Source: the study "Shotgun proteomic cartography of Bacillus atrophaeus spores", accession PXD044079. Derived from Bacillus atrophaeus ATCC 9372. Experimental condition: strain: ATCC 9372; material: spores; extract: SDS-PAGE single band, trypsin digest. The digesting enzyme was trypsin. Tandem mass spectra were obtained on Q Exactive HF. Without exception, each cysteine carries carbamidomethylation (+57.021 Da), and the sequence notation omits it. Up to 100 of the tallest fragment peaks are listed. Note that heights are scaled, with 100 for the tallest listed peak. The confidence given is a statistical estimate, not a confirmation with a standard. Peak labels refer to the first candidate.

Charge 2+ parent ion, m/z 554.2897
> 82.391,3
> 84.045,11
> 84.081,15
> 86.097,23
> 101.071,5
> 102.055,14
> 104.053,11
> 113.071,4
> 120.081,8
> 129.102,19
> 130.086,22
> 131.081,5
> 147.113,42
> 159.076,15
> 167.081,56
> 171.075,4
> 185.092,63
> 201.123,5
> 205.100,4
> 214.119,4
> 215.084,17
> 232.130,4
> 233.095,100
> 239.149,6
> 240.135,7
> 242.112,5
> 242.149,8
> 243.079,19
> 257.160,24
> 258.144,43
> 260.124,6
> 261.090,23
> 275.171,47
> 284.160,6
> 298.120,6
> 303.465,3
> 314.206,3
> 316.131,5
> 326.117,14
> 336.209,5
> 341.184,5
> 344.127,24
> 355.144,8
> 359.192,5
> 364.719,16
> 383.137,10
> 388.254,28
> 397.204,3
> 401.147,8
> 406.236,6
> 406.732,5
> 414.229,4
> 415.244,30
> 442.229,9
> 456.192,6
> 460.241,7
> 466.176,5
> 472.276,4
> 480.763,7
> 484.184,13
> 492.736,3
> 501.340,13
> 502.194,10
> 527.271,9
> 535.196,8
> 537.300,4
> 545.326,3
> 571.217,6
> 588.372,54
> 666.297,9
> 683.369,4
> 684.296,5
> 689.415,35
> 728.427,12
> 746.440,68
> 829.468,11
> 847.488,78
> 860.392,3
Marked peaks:
y1: 147.11
y2: 275.17
y3: 388.25
y4: 501.34
y5: 588.37
y6: 689.42
y7: 746.44
y8: 847.49
b2: 261.09
y1-H2O: 129.10
y1-NH3: 130.09
y2-H2O: 257.16
y2-NH3: 258.14
y6-H2O++: 336.21
y7-H2O: 728.43
y7-H2O++: 364.72
y8-H2O: 829.47
y8-H2O++: 415.24
y9-H2O++: 480.76
b2-H2O: 243.08
b3-H2O: 344.13
b4-H2O: 401.15
b5-H2O: 502.19
a1: 102.06
a2: 233.10
int(TG-CO): 131.08
int(TG): 159.08
int(SL): 201.12
int(TGT-H2O): 242.11
int(IQ): 242.15
int(TGT): 260.12
int(SLI): 314.21
int(GTSL): 359.19
immonium E-H2O: 84.05
immonium K-NH3: 84.08
immonium L/I: 86.10
immonium Q: 101.07
immonium M: 104.05
Candidate sequences:
  EMTGTSLIQK, very strong, 99%
Chemical formula: C46H82N12O17S
Matched intensity: 71%
Cleavages seen: 8 of 9
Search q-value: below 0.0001
From protein: 2,3-bisphosphoglycerate-independent phosphoglycerate mutase (gpmI, A0ABN3ZDW6)
Position in protein: 502-511
Protein's organism: Bacillus atrophaeus
Observed mass: 1106.565 Da
Order taken from the database: E1-M2